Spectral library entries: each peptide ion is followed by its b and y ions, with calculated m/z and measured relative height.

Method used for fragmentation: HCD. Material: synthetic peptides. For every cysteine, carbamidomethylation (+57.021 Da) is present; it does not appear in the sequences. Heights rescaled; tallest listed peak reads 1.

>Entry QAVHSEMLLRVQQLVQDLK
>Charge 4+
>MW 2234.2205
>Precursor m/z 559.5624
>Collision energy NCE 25
900.51 0.16 <y15^2>
856.99 0.11 <y14^2>
817.45 0.24 <b14^2>
792.47 0.49 <y13^2>
760.90 0.49 <b13^2>
726.95 0.84 <y12^2>
715.43 0.47 <y6>
703.06 0.42 <y18^3>
696.87 0.40 <b12^2>
679.38 0.20 <y17^3>
670.41 0.96 <y11^2>
652.30 0.11 <b6>
613.86 0.22 <y10^2>
602.35 1.00 <y5>
545.30 0.16 <b14^3>
507.60 0.31 <b13^3>
503.28 0.73 <y4>
375.22 0.11 <y3>
326.66 0.20 <b6^2>
260.20 0.84 <y2>
147.11 0.20 <y1>

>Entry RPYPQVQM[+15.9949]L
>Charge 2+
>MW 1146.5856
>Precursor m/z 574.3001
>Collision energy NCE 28
1016.50 0.12 <b8>
894.44 0.09 <y7>
869.46 1.00 <b7>
741.40 0.61 <b6>
731.38 0.19 <y6>
642.34 0.48 <b5>
514.28 0.03 <b4>
508.75 0.50 <b8^2>
506.26 0.05 <y4>
435.24 0.30 <b7^2>
417.22 0.39 <b3>
407.20 0.13 <y3>
371.21 0.14 <b6^2>
321.67 0.04 <b5^2>
279.14 0.56 <y2>
254.16 0.35 <b2>
132.10 0.06 <y1>

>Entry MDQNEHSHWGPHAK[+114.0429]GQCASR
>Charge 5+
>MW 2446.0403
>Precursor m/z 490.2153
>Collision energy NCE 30
991.47 0.12 <y8>
920.44 0.11 <y7>
846.89 0.10 <y14^2>
803.38 0.16 <y13^2>
734.85 0.40 <y12^2>
729.31 0.13 <b18^3>
691.65 0.72 <y17^3>
678.30 0.59 <y6>
653.63 0.25 <y16^3>
641.81 0.47 <y11^2>
621.28 0.09 <y5>
613.30 0.25 <y10^2>
610.62 0.26 <y15^3>
564.93 0.13 <y14^3>
564.77 0.20 <y9^2>
496.24 0.13 <y8^2>
493.22 1.00 <y4>
409.20 0.10 <y10^3>
333.19 0.82 <y3>
262.15 0.66 <y2>
247.11 0.07 <y4^2>
247.07 0.20 <b2>
175.12 0.21 <y1>

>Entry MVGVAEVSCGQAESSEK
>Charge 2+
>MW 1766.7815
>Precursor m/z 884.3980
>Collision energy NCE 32
1537.68 0.14 <y15>
1381.59 0.62 <y13>
1310.55 0.37 <y12>
1181.51 0.46 <y11>
1082.44 1.00 <y10>
995.41 0.27 <y9>
835.38 0.26 <y8>
778.36 0.03 <y7>
686.35 0.04 <b7>
650.30 0.21 <y6>
587.29 0.14 <b6>
579.26 0.13 <y5>
458.24 0.03 <b5>
450.22 0.21 <y4>
387.21 0.13 <b4>
363.19 0.07 <y3>
288.14 0.64 <b3>
276.16 0.02 <y2>
231.12 0.33 <b2>
147.11 0.06 <y1>

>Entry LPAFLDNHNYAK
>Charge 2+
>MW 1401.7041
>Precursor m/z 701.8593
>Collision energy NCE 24
1289.63 0.03 <y11>
1256.61 0.04 <b11>
1192.57 0.16 <y10>
1185.57 0.05 <b10>
1121.54 0.13 <y9>
1022.51 0.03 <b9>
974.47 0.17 <y8>
908.46 0.03 <b8>
861.38 0.17 <y7>
771.40 0.01 <b7>
746.36 0.09 <y6>
657.36 0.06 <b6>
645.32 1.00 <y11^2>
632.32 0.04 <y5>
628.81 0.07 <b11^2>
596.79 0.15 <y10^2>
593.29 0.07 <b10^2>
561.27 0.09 <y9^2>
542.33 0.05 <b5>
511.76 0.04 <b9^2>
495.26 0.05 <y4>
487.74 0.01 <y8^2>
429.25 0.12 <b4>
381.21 0.05 <y3>
282.18 0.11 <b3>
218.15 0.08 <y2>
211.14 0.13 <b2>
147.11 0.06 <y1>

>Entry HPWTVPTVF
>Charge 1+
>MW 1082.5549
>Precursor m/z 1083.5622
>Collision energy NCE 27
946.50 0.29 <y8>
918.48 0.28 <b8>
849.45 0.26 <y7>
819.41 0.04 <b7>
621.31 0.99 <b5>
562.32 0.10 <y5>
522.25 0.17 <b4>
463.26 1.00 <y4>
421.20 0.21 <b3>
265.15 0.09 <y2>
235.12 0.82 <b2>

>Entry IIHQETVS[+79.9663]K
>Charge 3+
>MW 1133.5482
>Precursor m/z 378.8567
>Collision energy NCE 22
621.34 0.45 <b5>
514.23 0.16 <y4>
511.24 0.51 <y8^2>
492.29 0.19 <b4>
364.23 1.00 <b3>
361.70 0.12 <b6^2>
311.17 0.63 <b5^2>
246.65 0.20 <b4^2>
227.18 0.48 <b2>
182.62 0.13 <b3^2>
147.11 0.19 <y1>

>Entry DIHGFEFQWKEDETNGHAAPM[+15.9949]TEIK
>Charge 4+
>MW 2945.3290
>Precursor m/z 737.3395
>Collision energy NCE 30
1160.52 0.22 <b9>
1106.99 0.16 <b19^2>
1071.47 0.07 <b18^2>
986.96 0.26 <y17^2>
974.44 0.53 <b8>
967.42 0.16 <b16^2>
906.75 0.26 <y23^3>
893.92 0.39 <y16^2>
876.45 0.78 <y8>
861.06 0.95 <y22^3>
853.37 0.28 <b22^3>
846.38 0.36 <b7>
842.05 0.07 <y21^3>
831.37 0.07 <b13^2>
829.87 0.42 <y15^2>
819.69 0.08 <b21^3>
805.41 0.57 <y7>
793.03 0.05 <y20^3>
766.84 0.14 <b12^2>
765.35 0.18 <y14^2>
750.02 0.24 <y19^3>
738.33 0.57 <b19^3>
734.38 0.77 <y6>
714.65 0.24 <b18^3>
709.33 0.19 <b11^2>
707.84 0.05 <y13^2>
699.31 0.42 <b6>
690.97 0.31 <b17^3>
658.31 0.07 <y17^3>
643.31 0.16 <y12^2>
596.28 0.05 <y16^3>
580.76 0.05 <b9^2>
570.27 0.16 <b5>
535.77 0.16 <y10^2>
507.26 0.26 <y9^2>
490.29 0.15 <y4>
423.20 0.26 <b4>
389.24 0.05 <y3>
367.69 0.04 <y6^2>
366.18 1.00 <b3>
260.20 0.58 <y2>
229.12 0.05 <b2>
147.11 0.57 <y1>